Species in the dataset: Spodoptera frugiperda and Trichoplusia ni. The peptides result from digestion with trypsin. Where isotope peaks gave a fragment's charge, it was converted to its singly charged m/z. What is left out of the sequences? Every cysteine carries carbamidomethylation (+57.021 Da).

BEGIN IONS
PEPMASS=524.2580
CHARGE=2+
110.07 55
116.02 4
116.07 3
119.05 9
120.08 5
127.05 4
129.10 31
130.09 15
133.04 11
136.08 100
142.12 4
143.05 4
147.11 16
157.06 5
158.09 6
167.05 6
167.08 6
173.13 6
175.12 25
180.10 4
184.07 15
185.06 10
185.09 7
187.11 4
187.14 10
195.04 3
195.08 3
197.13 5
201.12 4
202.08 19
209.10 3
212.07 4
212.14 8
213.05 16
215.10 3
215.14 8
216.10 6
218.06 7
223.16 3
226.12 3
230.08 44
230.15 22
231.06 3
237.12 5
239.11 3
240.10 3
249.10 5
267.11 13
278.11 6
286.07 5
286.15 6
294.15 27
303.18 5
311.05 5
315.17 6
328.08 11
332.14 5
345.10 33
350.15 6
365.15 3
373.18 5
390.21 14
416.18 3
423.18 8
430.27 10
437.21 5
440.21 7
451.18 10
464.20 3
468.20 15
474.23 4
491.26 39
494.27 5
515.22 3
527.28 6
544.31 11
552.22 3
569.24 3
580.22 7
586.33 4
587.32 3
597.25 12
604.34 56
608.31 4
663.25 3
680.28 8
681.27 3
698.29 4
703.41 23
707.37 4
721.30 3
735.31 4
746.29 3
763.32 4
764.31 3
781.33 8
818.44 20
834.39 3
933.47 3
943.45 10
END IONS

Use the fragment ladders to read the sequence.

The precursor's neutral mass is 1046.501 Da, given m/z 524.2580 and charge 2+.

y series, read from the C-terminus, starting from water plus a proton (19.018):
y1 175.12: +156.10 = R
y2 303.18: +128.06 = Q
y3 390.21: +87.03 = S
y4 491.26: +101.05 = T
y5 604.34: +113.08 = L/I
y6 703.41: +99.07 = V
y7 818.44: +115.03 = D
y8 933.47: +115.03 = D
End of the y ladder to MH+: 114.04 = N

b series, read from the N-terminus, beginning at a proton (1.007):
b2 230.08: +229.07 = a gap consistent with D + N
b3 345.10: +115.02 = D

The match is NDDVLTSQR (calculated mass 1046.499 Da). The masses do not tell L from I, so that choice is not read from the ladders.

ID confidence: 99%
Peak assignments:
- y1-NH3, 158.09
- y1, 175.12
- a2, 202.08
- b2-H2O, 212.07
- b2-NH3, 213.05
- b2, 230.08
- y2-NH3, 286.15
- y2, 303.18
- b3-NH3, 328.08
- b3, 345.10
- y3-NH3, 373.18
- y3, 390.21
- y4-NH3, 474.23
- y4, 491.26
- y5-H2O, 586.33
- y5-NH3, 587.32
- y5, 604.34
- y6, 703.41
- y7, 818.44
- y8, 933.47